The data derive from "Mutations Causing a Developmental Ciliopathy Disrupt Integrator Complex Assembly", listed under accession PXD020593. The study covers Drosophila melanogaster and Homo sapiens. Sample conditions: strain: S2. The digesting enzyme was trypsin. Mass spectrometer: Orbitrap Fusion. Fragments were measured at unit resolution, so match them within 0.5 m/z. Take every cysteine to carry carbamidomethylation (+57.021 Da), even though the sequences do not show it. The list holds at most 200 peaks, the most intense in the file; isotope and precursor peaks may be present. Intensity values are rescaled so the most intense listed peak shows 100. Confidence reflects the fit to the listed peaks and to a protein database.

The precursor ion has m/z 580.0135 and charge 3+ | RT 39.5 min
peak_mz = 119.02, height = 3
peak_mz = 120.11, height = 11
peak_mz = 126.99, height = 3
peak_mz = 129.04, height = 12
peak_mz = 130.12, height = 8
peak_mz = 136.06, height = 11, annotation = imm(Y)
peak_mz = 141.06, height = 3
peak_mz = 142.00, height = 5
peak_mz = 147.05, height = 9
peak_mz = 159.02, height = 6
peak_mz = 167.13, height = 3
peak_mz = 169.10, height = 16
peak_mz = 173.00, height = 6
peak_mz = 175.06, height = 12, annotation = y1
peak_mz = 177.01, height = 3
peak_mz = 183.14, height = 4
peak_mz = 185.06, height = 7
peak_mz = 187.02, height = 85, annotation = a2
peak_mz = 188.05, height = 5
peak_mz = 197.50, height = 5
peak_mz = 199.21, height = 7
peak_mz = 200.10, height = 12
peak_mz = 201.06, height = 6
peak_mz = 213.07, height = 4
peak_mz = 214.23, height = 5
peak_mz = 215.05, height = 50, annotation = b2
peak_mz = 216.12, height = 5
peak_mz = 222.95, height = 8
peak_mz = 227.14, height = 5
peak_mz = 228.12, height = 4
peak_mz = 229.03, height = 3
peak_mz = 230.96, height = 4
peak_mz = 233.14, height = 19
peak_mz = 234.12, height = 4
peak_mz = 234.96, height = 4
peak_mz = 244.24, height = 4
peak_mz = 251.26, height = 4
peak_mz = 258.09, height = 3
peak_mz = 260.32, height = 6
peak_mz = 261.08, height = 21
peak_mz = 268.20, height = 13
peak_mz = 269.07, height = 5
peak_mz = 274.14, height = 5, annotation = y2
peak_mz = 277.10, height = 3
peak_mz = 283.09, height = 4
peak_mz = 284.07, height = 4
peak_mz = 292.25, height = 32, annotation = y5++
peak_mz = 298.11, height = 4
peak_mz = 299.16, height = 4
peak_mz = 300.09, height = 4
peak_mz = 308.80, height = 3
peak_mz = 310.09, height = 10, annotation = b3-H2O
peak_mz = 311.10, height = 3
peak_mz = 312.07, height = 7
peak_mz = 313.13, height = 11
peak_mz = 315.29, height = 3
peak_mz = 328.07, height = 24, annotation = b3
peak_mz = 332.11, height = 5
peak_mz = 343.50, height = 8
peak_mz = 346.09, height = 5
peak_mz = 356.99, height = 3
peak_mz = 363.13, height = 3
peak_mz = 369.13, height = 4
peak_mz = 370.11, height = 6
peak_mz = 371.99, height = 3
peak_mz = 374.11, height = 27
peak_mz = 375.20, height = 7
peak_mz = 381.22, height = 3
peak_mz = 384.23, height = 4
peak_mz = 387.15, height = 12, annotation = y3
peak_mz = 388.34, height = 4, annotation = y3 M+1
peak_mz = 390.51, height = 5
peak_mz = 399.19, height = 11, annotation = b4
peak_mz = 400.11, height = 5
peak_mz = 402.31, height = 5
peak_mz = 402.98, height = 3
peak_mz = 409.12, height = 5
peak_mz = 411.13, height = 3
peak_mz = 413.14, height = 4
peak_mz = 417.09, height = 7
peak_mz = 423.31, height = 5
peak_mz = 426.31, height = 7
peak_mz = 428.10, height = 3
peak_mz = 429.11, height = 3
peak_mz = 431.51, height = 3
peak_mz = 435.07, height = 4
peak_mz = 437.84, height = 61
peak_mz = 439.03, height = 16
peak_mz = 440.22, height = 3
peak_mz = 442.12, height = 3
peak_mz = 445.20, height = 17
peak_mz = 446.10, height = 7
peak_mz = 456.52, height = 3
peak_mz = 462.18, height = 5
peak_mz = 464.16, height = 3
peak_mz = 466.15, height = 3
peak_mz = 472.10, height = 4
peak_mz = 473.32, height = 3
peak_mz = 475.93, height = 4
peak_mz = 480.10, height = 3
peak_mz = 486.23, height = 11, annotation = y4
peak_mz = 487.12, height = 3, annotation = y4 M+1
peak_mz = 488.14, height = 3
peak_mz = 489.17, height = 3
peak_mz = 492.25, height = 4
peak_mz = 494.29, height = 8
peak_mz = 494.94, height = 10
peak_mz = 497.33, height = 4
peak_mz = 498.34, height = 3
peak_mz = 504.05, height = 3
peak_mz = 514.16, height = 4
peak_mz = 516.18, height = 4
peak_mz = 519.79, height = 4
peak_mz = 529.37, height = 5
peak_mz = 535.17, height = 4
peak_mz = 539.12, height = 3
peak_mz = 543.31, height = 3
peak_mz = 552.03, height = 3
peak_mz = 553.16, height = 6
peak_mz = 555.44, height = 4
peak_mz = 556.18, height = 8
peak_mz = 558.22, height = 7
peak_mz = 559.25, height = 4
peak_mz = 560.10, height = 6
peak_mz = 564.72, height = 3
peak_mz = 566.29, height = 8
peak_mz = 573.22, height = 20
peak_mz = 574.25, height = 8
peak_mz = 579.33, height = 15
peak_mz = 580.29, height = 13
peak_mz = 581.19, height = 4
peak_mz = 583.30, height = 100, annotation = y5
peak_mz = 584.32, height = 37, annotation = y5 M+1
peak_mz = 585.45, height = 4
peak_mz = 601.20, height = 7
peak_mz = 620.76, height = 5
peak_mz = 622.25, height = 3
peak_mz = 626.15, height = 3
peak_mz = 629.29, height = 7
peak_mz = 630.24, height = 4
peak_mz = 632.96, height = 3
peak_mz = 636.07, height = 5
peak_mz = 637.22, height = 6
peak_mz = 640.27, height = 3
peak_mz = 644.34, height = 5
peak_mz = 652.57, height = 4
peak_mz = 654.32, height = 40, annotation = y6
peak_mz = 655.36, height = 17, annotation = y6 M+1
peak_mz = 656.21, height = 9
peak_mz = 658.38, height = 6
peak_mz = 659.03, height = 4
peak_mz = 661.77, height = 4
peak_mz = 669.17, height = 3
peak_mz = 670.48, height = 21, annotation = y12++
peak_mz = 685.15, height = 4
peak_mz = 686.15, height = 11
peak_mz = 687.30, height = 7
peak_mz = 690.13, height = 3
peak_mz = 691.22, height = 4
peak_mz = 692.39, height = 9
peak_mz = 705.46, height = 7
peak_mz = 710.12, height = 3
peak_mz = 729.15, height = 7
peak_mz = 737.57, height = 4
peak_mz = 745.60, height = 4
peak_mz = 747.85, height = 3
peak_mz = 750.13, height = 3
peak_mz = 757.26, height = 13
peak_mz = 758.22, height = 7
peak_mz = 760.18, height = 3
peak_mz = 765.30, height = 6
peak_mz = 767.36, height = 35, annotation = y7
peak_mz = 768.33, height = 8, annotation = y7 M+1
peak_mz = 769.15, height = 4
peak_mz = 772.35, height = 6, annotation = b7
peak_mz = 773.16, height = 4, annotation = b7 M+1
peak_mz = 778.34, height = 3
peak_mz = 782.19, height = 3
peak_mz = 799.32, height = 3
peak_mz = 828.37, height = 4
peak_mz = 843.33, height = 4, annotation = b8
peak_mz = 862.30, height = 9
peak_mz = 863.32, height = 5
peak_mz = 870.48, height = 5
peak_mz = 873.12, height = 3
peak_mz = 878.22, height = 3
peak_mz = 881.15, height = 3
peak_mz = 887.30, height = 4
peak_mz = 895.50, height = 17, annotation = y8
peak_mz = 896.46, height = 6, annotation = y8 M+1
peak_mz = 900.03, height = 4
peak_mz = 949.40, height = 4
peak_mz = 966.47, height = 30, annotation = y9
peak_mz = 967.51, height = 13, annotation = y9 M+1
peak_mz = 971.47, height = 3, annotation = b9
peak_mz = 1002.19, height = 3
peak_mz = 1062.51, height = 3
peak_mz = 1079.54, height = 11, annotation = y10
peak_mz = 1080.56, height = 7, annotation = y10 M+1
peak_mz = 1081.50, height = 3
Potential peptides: {"DVLAPYLAQLAPVLVR": "99%"}
Modified residues: none; Formula: C82H136N20O21; Calculated mass: 1737.0189 Da; Precursor mass error: -0.1 ppm; Share of listed intensity explained: 38%; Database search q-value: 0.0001; Neutral mass: 1737.019 Da